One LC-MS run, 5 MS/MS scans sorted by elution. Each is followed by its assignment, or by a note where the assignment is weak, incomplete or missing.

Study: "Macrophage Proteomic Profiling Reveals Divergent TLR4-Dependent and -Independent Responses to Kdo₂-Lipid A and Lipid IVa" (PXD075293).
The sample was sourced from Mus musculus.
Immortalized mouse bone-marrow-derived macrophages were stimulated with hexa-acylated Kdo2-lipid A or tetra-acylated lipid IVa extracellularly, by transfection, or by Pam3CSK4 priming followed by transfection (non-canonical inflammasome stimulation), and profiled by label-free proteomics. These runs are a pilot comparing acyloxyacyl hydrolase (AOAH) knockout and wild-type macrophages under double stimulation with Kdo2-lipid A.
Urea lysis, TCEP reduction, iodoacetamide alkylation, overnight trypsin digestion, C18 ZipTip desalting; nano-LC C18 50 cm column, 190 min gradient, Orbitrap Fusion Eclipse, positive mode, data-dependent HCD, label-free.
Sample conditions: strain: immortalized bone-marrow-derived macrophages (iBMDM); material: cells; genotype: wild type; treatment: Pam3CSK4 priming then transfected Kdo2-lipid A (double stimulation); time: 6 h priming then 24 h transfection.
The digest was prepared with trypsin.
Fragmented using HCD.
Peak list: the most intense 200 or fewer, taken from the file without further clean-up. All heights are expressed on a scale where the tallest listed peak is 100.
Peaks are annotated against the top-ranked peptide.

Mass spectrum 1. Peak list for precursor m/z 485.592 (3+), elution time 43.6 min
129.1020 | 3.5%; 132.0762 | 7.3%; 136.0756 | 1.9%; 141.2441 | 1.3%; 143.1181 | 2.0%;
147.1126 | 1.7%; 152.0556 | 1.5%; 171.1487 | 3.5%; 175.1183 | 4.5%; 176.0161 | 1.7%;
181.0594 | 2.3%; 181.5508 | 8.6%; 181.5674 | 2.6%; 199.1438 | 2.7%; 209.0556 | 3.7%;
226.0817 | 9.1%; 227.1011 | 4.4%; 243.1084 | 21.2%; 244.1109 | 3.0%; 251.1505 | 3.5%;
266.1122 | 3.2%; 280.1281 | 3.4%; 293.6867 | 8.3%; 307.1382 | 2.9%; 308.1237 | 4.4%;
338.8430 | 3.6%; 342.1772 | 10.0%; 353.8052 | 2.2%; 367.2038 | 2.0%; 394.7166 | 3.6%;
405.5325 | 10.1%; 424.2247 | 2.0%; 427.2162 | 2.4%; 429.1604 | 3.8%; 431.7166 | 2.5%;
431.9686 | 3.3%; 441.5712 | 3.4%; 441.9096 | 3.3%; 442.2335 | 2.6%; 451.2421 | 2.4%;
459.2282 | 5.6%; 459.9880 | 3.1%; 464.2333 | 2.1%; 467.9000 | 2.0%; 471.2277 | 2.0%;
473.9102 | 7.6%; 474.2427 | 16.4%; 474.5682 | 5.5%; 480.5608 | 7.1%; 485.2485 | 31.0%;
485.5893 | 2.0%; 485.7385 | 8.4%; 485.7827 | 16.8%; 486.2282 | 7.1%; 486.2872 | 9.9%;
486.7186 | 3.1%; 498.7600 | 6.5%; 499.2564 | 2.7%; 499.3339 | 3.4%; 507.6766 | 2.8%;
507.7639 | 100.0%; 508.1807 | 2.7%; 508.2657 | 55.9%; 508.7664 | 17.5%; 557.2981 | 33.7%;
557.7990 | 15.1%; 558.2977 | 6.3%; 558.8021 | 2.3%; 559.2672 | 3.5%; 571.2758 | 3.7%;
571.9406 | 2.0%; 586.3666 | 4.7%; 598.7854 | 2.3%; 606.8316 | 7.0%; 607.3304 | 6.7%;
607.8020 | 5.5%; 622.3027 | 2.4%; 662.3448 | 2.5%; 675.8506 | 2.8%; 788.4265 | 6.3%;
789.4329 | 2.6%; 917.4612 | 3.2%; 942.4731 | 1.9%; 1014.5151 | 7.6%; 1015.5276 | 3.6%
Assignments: y_1 +R (175.1183), y_4 +PVK (499.3339), y_5 +S (586.3666), y_5++ (293.6867), y_7 +SD (788.4265), y_7++ (394.7166), y_8 +E (917.4612), y_9 +P (1014.5151), y_9++ (507.7639), y_10++ +V (557.2981), y_11++ +V (606.8316), b_2 +NQ (243.1084), b_3 +V (342.1772), y_9-H2O++ (498.7600), y_12-NH3++ (662.3448), b_2-NH3 (226.0817), p+++ (485.5893), int(VV-CO) (171.1487), int(VV) (199.1438), int(PE) (227.1011), int(PESD) (429.1604), b_2 iso1 (244.1109), y_9++ iso1 (508.2657), y_9++ iso2 (508.7664), y_10++ iso1 (557.7990), y_10++ iso2 (558.2977), y_10++ iso3 (558.8021), y_11++ iso1 (607.3304), y_7 iso1 (789.4329)
Rank 1: NQVVPESDSPVKR, 0.99
Molecular formula: C61H103N19O22

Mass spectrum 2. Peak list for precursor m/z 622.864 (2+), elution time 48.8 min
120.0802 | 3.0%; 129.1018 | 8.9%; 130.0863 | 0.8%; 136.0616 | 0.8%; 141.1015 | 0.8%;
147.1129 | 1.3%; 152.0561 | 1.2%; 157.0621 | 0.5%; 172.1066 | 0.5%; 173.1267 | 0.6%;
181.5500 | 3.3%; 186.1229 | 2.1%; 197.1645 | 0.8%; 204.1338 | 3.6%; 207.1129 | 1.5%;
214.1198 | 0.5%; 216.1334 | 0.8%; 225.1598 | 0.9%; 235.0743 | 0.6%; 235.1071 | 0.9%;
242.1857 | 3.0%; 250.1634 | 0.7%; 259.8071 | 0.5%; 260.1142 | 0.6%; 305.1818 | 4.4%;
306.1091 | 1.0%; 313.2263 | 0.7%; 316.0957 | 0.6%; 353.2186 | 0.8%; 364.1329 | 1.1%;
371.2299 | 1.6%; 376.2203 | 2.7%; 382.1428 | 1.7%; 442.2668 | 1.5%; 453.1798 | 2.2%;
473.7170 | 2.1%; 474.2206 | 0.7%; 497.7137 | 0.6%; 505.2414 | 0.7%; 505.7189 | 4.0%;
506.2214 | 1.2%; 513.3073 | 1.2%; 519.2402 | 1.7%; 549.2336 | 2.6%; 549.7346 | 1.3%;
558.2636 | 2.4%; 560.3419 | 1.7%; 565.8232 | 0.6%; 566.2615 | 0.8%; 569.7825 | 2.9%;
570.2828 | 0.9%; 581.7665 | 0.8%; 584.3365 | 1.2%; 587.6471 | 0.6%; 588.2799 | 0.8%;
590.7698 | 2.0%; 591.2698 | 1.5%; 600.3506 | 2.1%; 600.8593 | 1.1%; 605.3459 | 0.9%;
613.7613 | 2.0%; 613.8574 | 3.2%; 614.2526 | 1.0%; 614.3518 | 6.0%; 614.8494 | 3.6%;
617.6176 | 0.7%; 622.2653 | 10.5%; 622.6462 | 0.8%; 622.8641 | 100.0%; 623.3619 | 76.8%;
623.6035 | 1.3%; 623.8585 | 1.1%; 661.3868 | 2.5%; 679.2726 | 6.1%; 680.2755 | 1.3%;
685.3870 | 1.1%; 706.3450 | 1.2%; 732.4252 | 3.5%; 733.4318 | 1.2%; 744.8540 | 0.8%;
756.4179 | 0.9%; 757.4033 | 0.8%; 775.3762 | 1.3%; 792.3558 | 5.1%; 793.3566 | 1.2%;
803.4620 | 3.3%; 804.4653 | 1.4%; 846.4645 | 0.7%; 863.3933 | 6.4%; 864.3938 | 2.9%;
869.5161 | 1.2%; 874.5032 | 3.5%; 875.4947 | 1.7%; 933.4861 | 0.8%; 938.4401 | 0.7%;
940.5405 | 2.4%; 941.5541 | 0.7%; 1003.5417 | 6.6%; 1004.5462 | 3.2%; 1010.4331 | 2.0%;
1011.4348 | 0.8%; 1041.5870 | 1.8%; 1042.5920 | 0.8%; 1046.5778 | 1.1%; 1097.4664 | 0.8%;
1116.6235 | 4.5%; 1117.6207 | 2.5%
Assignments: y_1 +K (147.1129), y_7 (661.3868), y_8 +A (732.4252), y_12 (1116.6235), b_2 +KS (216.1334), b_5 +SLP (513.3073), b_6 +A (584.3365), b_8 +AT (756.4179), y_1-H2O (129.1018), y_1-NH3 (130.0863), p-H2O++ (613.8574), p-NH3++ (614.3518), p++ (622.8641), p-NH3++ iso1 (614.8494), p++ iso1 (623.3619), p++ iso2 (623.8585), y_8 iso1 (733.4318), y_12 iso1 (1117.6207)
Rank 1: KSSLPAATAAVTK, 0.70; alternatively KLQETKELQK, 0.05

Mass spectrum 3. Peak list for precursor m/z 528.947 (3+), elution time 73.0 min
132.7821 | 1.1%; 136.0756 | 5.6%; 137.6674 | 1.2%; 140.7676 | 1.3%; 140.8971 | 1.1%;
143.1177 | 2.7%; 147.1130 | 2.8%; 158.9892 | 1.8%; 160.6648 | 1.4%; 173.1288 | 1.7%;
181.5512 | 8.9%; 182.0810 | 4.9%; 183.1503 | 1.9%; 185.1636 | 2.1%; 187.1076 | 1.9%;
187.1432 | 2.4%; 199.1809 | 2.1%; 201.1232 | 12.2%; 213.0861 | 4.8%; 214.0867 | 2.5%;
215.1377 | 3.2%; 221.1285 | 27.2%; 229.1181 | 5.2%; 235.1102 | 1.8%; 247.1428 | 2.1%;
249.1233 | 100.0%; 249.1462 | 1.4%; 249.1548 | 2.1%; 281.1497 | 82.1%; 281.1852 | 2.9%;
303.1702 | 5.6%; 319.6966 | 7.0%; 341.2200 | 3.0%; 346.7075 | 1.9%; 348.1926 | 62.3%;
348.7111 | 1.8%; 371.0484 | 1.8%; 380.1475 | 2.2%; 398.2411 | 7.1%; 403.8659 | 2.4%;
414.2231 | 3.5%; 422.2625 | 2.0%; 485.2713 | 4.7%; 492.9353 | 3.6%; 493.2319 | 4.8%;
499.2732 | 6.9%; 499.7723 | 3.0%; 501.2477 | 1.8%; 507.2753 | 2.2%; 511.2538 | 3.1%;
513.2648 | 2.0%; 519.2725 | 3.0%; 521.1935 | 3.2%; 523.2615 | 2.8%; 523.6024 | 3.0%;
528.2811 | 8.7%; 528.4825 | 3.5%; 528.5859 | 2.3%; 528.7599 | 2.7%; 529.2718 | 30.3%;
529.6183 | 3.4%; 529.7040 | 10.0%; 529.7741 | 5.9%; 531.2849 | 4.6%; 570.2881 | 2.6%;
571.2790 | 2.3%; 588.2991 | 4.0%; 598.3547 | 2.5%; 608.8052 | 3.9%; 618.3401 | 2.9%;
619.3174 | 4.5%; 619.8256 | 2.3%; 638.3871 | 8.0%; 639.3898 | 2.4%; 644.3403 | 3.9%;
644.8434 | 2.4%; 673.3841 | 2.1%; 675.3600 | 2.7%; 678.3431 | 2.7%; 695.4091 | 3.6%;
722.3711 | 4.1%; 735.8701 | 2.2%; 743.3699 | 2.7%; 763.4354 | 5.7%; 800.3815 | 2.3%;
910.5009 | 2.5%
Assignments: y_1 +K (147.1130), y_5 (588.2991), b_2 +SF (235.1102), b_3 +L (348.1926), y_5-H2O (570.2881), y_5-NH3 (571.2790)
Rank 1: SFLVNPEPLTPENK, 0.80

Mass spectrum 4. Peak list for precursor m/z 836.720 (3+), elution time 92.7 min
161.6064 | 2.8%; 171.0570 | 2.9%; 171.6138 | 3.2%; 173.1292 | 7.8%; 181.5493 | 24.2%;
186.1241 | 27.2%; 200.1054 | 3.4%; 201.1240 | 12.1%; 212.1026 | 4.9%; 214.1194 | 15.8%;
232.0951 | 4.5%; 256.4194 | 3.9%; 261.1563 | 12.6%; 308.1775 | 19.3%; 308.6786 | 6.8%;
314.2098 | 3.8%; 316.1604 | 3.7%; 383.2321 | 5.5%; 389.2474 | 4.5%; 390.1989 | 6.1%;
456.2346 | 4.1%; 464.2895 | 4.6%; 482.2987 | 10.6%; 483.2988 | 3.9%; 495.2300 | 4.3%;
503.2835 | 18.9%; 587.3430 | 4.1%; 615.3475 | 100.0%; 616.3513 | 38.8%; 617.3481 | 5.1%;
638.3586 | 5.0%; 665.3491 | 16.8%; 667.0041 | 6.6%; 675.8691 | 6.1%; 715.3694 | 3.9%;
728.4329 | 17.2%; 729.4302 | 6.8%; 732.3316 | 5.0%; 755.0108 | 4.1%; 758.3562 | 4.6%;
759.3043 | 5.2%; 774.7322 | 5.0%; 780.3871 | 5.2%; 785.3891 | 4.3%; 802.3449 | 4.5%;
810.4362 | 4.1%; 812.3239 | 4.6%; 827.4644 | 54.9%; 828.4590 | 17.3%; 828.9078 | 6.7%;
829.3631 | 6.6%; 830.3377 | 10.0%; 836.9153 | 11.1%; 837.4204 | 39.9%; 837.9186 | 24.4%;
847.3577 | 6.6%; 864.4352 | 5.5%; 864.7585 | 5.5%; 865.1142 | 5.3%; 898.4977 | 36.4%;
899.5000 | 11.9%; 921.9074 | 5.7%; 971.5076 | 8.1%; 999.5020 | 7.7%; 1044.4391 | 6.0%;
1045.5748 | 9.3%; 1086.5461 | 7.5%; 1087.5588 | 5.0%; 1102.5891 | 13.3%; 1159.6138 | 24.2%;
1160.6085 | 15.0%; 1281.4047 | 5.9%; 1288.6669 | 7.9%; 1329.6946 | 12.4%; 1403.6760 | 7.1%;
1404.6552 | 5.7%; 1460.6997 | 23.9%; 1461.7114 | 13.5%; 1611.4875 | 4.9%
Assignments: y_3 +ITR (389.2474), y_5 +PE (615.3475), y_5++ (308.1775), y_6 +I (728.4329), y_9 +DNE (1086.5461), b_2 +SL (201.1240), b_3 +L (314.2098), b_6 +SVS (587.3430), y_3-H2O++ (186.1241), b_4-H2O (383.2321), b_5-H2O (482.2987), a_2 (173.1292), int(SSG) (232.0951), y_5++ iso1 (308.6786), b_5-H2O iso1 (483.2988), y_5 iso1 (616.3513), y_6 iso1 (729.4302), y_9 iso1 (1087.5588)
Rank 1: SLLSVSSGM(+15.99)EGDNEDNEIPEITR, 0.90
Molecular formula: C101H166N28O44S

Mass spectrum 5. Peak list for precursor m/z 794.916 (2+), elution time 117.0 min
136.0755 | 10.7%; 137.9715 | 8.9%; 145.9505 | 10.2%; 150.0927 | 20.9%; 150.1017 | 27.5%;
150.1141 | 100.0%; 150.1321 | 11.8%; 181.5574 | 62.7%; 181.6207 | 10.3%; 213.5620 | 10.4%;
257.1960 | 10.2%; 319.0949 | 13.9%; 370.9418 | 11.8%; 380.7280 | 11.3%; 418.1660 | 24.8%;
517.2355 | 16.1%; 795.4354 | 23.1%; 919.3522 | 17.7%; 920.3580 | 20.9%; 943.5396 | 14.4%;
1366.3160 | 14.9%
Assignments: y_9 (943.5396), b_2 +(+42.01)-M(+15.99)E (319.0949), b_3 +V (418.1660), b_4 +V (517.2355)
Rank 1: (+42.01)-M(+15.99)EVVEAAAQLQTLK, 0.90
Molecular formula: C68H117N17O24S